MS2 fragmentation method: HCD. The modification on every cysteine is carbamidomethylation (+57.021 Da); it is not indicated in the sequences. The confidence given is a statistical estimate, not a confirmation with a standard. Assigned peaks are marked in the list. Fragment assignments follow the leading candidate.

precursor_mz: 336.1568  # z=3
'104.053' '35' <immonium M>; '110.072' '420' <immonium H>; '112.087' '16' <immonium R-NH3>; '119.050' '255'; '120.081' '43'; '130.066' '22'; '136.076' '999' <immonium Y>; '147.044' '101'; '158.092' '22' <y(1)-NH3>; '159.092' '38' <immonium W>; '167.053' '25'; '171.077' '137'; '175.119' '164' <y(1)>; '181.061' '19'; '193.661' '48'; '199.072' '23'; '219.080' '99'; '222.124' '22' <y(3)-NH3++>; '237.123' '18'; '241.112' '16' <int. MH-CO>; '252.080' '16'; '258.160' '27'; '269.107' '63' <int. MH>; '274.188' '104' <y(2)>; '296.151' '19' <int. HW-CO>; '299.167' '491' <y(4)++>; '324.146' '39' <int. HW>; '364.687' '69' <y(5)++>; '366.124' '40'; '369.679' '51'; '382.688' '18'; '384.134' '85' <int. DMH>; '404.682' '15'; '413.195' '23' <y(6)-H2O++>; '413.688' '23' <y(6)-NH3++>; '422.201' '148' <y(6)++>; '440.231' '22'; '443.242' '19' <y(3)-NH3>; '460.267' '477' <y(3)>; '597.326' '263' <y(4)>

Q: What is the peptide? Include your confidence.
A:
1. YDMHWVR - 0.99

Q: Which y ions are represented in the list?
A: y1, y2, y3, y4, y5 and y6.